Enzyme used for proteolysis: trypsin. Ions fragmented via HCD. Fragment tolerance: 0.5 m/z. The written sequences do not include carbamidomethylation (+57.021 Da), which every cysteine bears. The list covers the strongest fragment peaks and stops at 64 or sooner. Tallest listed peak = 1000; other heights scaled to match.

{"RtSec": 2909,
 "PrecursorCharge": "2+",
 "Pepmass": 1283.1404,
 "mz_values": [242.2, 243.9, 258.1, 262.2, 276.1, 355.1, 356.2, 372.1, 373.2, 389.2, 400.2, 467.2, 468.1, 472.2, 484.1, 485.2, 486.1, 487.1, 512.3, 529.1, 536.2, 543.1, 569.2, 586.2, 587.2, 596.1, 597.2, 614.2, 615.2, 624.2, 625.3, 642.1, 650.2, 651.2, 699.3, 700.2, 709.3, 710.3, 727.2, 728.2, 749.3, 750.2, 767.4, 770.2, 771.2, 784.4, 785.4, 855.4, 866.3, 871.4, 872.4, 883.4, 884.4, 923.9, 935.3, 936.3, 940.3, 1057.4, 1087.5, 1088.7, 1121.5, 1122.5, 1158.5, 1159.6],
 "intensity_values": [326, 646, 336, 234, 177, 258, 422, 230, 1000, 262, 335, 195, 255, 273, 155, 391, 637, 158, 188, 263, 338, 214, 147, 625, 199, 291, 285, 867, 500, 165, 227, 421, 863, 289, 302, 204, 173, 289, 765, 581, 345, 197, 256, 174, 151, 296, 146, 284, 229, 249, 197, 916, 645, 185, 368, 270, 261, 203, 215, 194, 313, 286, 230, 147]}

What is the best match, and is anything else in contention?
LKNEEIGVGFNAATGEWVNM[Oxidation]IEK
Reliability: 99%

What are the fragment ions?
242.2 -> b2; 276.1 -> y2; 356.2 -> b3; 372.1 -> y3-NH3; 389.2 -> y3; 467.2 -> b4-H2O; 468.1 -> b4-NH3; 485.2 -> b4; 536.2 -> y4; 586.2 -> a5; 596.1 -> b5-H2O; 614.2 -> b5; 650.2 -> y5; 651.2 -> y5 13C; 699.3 -> a6; 709.3 -> b6-H2O; 710.3 -> b6-NH3; 727.2 -> b6; 749.3 -> y6; 750.2 -> y6 13C; 784.4 -> b7; 785.4 -> b7 13C; 855.4 -> a8; 866.3 -> b8-NH3; 883.4 -> b8; 884.4 -> b8 13C; 935.3 -> y7; 936.3 -> y7 13C; 940.3 -> b9; 1087.5 -> b10; 1121.5 -> y9

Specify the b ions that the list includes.
b2, b3, b4, b5, b6, b7, b8, b9 and b10.

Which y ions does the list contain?
y2, y3, y4, y5, y6, y7 and y9.

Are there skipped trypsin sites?
1, on the C-terminal side of K2.